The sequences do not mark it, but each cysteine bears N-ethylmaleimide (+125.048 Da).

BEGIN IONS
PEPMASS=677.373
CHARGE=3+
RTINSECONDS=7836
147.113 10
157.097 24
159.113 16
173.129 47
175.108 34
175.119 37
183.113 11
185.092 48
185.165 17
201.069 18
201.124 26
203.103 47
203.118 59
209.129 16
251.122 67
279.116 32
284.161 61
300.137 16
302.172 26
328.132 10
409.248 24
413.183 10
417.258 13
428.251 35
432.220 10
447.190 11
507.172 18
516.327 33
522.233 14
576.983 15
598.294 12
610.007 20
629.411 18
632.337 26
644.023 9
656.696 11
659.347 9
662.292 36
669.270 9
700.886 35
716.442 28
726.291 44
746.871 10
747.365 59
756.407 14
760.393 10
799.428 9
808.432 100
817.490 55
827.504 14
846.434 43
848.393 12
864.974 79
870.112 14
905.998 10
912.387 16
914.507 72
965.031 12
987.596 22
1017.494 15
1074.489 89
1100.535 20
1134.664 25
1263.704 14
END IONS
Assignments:
TV-CO internal: 173.13
a2+: 175.11
y1+: 175.12
TV-H2O internal: 183.11
b2-H2O+: 185.09
TV internal: 201.12
b2+: 203.10
b3-H2O+: 284.16
b3+: 302.17
y7++: 409.25
y3+: 417.26
VISQ internal: 428.25
y4+: 516.33
y15+++: 576.98
y16+++: 610.01
y5+: 629.41
y12++: 700.89
y6+: 716.44
y13-NH3++: 756.41
y14-H2O++: 799.43
y14++: 808.43
y7+: 817.49
y15++: 864.97
y16-NH3++: 906.00
y16++: 914.51
y17++: 965.03
y9+: 987.60
b10+: 1100.54
y10+: 1134.66
y11+: 1263.70
Candidate: TTVISQHEFGITSLVNKR (99%)
Modifications: none
Bond coverage: 15 of 17
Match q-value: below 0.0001
Observed mass: 2029.097 Da
Order not fixed by the main ion series: S5-Q6, N16-K17

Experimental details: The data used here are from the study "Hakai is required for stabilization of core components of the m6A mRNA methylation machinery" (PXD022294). The sample was prepared from Drosophila melanogaster. Sample details: strain: S2R+; material: cells; genotype: control knockdown (lacZ dsRNA). Proteins were subjected to digestion with trypsin. Spectra were recorded on Q Exactive Plus using HCD fragmentation.